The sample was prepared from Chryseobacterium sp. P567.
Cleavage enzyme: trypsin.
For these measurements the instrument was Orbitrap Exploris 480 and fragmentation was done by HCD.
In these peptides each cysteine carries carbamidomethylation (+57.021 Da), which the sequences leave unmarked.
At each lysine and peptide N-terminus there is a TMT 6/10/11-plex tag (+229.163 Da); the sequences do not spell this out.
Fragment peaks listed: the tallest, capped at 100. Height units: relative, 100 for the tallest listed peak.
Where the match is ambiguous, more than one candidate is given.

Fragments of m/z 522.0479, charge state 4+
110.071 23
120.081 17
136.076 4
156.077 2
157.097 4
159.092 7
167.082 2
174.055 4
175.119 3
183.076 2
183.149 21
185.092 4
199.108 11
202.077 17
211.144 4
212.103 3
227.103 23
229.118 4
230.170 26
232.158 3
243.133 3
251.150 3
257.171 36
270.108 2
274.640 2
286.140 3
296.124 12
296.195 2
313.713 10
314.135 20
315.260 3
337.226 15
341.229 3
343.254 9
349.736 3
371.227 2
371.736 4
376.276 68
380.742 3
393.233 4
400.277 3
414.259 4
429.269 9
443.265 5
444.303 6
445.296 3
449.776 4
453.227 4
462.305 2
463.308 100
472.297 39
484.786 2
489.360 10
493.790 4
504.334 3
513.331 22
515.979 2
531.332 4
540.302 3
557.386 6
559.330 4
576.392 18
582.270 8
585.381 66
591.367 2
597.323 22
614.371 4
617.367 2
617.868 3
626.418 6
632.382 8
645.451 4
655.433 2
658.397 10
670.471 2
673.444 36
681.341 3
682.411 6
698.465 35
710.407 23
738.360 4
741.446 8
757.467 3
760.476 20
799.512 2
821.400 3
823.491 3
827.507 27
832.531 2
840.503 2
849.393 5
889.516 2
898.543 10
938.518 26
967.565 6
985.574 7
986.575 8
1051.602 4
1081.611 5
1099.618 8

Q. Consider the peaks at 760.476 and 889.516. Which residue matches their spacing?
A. For a gap of 129.040, the match is glutamate (E), with residue mass 129.043.

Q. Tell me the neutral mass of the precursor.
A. Multiplying (m/z − 1.00728) by 4 gives a neutral mass of 2084.162 Da.

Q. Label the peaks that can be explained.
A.
y1 +K	376.276
y2 +S	463.308
y2++	232.158
y3 +I	576.392
y4 +P	673.444
y4++	337.226
y5 +S	760.476
y5++	380.742
y6 +E	889.516
y7 +P	986.575
y7++	493.790
b1 +I	343.254
b2 +E	472.297
b3 +L	585.381
b4 +L	698.465
b5 +E	827.507
b6 +A	898.543
b7 +S	985.574
b8 +N	1099.618
y2-H2O	445.296
y4-H2O	655.433
y5-H2O++	371.736
y7-H2O++	484.786
b7-H2O	967.565
b8-H2O	1081.611
a1	315.260
a2	444.303
a3	557.386
a4	670.471
a5	799.512
internal SP-CO	157.097
internal SP-H2O	167.082
internal PI-CO	183.149
internal SP	185.092
internal PE-CO	199.108
internal PI	211.144
internal NP	212.103
internal PE	227.103
internal EL	243.133
internal PES-H2O	296.124
internal PES	314.135
whole tag	230.170

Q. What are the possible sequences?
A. IELLEASNPESPISK
Probability correct: 0.90
Competing matches: none
Likely also present: YFGIIDLHK, 3+, precursor 521.98. Ions: b2 540.302, b3 597.323, y3 626.418, b4 710.407, y4 741.446, b5 823.491, b6 938.518, b7 1051.602